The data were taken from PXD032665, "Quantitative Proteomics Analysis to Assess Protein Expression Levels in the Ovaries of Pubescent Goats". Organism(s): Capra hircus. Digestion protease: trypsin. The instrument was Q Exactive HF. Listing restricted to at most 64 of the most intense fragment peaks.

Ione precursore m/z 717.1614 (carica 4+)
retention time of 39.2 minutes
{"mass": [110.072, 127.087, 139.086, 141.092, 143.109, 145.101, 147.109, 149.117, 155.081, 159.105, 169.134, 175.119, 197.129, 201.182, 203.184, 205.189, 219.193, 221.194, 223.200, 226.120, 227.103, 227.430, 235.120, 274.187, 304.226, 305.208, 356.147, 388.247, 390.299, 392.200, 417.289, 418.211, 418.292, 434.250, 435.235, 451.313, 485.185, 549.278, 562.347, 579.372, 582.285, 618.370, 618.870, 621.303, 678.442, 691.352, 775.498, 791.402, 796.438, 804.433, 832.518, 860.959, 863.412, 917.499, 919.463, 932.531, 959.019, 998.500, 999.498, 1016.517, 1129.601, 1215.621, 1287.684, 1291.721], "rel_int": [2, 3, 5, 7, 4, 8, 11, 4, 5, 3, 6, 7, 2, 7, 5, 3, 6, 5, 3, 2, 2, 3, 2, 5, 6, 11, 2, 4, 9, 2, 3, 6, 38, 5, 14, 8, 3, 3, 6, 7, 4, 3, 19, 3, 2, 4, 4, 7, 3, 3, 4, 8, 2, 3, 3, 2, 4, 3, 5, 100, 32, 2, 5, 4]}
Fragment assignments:
ion	m/z
y1 +K[iTRAQ8plex]	451.313
y2 +Q	579.372
y3 +V	678.442
y4 +P	775.498
y4 2+	388.247
y5 +G	832.518
b1 +[iTRAQ8plex]-E	434.250
b4 +AGE	691.352
b5 +L	804.433
b6 2+ +K[iTRAQ8plex]	618.870
b9 2+ +PEE	796.438
b10 2+ +E	860.959
b11 2+ +I	917.499
y2-NH3	562.347
b12-H2O 2+	959.019
tag ion	305.208
Potential peptides:
* [iTRAQ8plex]-EAGELK[iTRAQ8plex]PEEEITVGPVQK[iTRAQ8plex] (99%)
PTMs: an iTRAQ 8-plex tag on the N-terminus, an iTRAQ 8-plex tag on K6 and an iTRAQ 8-plex tag on K18; Chemical formula: C106[13C]21H213N30[15N]3O40; Theoretical neutral mass: 2864.6263 Da; Precursor error: -3.4 ppm; Measured neutral mass: 2864.616 Da